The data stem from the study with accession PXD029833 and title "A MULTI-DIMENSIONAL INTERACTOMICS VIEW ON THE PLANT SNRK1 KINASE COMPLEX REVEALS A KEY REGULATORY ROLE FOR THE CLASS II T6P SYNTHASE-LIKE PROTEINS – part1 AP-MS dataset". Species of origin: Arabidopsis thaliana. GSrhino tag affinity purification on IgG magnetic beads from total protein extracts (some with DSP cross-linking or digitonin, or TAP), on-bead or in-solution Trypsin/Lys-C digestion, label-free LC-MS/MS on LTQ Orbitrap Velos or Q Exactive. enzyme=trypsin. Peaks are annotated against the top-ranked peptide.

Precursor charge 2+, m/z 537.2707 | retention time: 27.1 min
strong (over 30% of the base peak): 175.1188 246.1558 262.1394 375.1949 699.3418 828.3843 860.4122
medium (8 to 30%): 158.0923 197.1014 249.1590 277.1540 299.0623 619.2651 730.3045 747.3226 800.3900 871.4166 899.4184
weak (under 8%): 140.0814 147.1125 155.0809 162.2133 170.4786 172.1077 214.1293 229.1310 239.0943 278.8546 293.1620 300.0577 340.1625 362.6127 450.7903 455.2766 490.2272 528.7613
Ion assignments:
175.12	y1 +R
246.16	y2 +A
375.19	y3 +E
490.23	y4 +D
619.27	y5 +E
747.32	y6 +Q
860.41	y7 +L
214.13	b2 +GR
455.28	b4 +LQ
699.34	b6 +ED
828.38	b7 +E
899.42	b8 +A
158.09	y1-NH3
229.13	y2-NH3
730.30	y6-NH3
197.10	b2-NH3
800.39	a7
528.76	parent-NH3++
What it could be:
1. GRLQEDEAR (confidence 0.99)
Modified residues: none | Chemical formula: C42H72N16O17 | Error: +0.7 ppm | Bond coverage: 7 of 8 | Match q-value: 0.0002 | Observed mass: 1072.527 Da | Residues the ladder does not order: G1-R2